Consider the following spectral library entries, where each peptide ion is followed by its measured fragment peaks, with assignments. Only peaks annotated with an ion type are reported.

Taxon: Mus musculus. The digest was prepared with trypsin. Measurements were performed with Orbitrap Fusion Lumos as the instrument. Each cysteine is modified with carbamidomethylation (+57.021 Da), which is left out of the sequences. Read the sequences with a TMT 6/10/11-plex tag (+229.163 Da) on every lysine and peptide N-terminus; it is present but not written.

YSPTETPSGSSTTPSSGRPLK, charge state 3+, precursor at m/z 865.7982
157.098 [7] internal SP-CO
181.097 [4] internal PT-H2O
185.092 [15] internal SP
199.108 [7] internal PT
224.104 [6] internal PSG-H2O
230.170 [100] cleaved tag
242.114 [8] internal PSG
310.140 [7] internal PTE-H2O
328.151 [5] internal PTE
329.147 [5] internal PSGS
332.146 [5] internal TET
365.239 [28] a1
376.277 [19] y1
393.234 [36] b1
415.181 [5] internal SPTE
452.271 [16] a2
462.255 [5] b2-H2O
480.266 [47] b2
485.249 [6] internal PSSGR
535.830 [10] y8^2+
586.354 [5] y9^2+
586.413 [30] y3
678.367 [13] b4
779.413 [11] a5
795.940 [5] y14^2+
807.410 [29] b5
844.463 [9] y15^2+
880.464 [7] a6
908.456 [19] b6
1053.624 [11] y8-NH3
1070.651 [23] y8
1272.742 [5] y10
1687.921 [18] y15
Confidence: 99%

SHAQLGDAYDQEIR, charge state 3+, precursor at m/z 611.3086
136.076 [32] immonium Y
158.093 [17] y1-NH3
175.119 [78] y1
227.635 [55] b2^2+
230.171 [60] cleaved tag
263.153 [17] b3^2+
288.203 [33] y2
313.185 [29] internal AQL
317.203 [31] b1
327.183 [62] b4^2+
426.267 [21] a2
454.262 [100] b2
497.304 [15] a3
525.299 [72] b3
545.305 [42] y4
653.357 [21] b4
660.331 [15] y5
708.340 [19] b11^2+
823.395 [21] y6
894.431 [30] y7
1066.485 [23] y9
Confidence: 99%

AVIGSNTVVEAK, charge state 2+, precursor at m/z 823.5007
230.171 [100] cleaved tag
273.213 [17] a1
301.208 [50] b1
360.153 [3] internal GSNT
372.281 [14] a2
376.277 [32] y1
400.276 [44] b2
447.314 [22] y2
485.366 [5] a3
513.361 [16] b3
570.382 [7] b4
576.357 [15] y3
629.418 [3] a5
657.413 [5] b5
675.426 [14] y4
771.457 [9] b6
774.495 [5] y5
854.495 [4] b7-H2O
872.505 [16] b7
875.540 [4] y6
943.576 [3] a8
971.574 [11] b8
1070.641 [4] b9
1133.638 [6] y9
1199.682 [4] b10
1246.725 [5] y10
Confidence: 99%

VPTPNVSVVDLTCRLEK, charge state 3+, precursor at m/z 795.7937
171.113 [7] internal PT-CO
181.098 [2] internal PT-H2O
184.108 [3] internal PN-CO
199.108 [5] internal PT
212.103 [21] internal PN
230.171 [100] cleaved tag
301.244 [43] a1
311.172 [9] internal PNV
329.240 [36] b1
376.277 [14] y1
398.204 [4] internal PNVS
410.204 [2] internal PTPN
499.346 [2] a3
505.320 [6] y2
527.340 [8] b3
574.838 [15] y7^2+
618.404 [6] y3
738.437 [6] b5
774.936 [4] y11^2+
775.438 [5] y11^2+ iso1
824.469 [2] y12^2+
824.973 [3] y12^2+ iso1
881.492 [2] y13^2+
917.509 [2] y5-NH3
921.511 [2] y14-NH3^2+
924.538 [2] b7
930.018 [12] y14^2+
930.520 [19] y14^2+ iso1
980.542 [2] y15^2+
981.043 [4] y15^2+ iso1
1018.556 [3] y6-NH3
1029.068 [4] y16^2+
1131.643 [2] y7-NH3
1148.667 [6] y7
1246.669 [2] y8-NH3
1263.694 [4] y8
1362.763 [5] y9
1548.864 [6] y11
1549.867 [7] y11 iso1
Confidence: 99%

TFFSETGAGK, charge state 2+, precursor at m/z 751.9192
120.081 [7] immonium F
230.171 [100] cleaved tag
303.224 [12] a1
331.219 [23] b1
376.277 [21] y1
433.298 [14] y2
450.292 [7] a2
478.287 [14] b2
504.336 [5] y3
561.357 [12] y4
597.361 [4] a3
625.356 [10] b3
662.405 [10] y5
684.395 [4] a4
712.387 [6] b4
791.448 [5] y6
813.435 [3] a5
841.432 [8] b5
878.480 [7] y7
924.465 [2] b6-H2O
942.480 [3] b6
981.487 [2] b7-H2O
999.503 [5] b7
1025.548 [3] y8
1042.538 [2] a8
1070.539 [3] b8
1172.613 [4] y9
Confidence: 99%